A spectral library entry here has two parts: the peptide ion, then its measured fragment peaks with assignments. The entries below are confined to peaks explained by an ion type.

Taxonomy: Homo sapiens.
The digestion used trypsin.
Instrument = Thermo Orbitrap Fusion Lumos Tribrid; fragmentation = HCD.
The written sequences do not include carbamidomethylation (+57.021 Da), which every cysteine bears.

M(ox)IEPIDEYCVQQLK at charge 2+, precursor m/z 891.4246
133.043(29.04) "imm C(cam)" | 197.128(29.12) "b2-CH4SO" | 233.131(100.00) "a2"
261.126(59.39) "b2" | 326.170(56.36) "b3-CH4SO" | 371.229(10.41) "y3-NH3"
388.163(9.06) "internal CVQ" | 388.255(8.55) "y3" | 390.168(57.86) "b3"
455.213(15.54) "internal EPID" | 498.303(7.41) "y4-H2O" | 499.286(17.98) "y4-NH3"
516.311(16.75) "y4" | 615.381(14.66) "y5" | 775.409(22.51) "y6"
938.470(18.02) "y7" | 1067.523(7.11) "y8" | 1182.526(18.36) "y9"
1392.659(20.18) "y11"
Chance of being right: 99%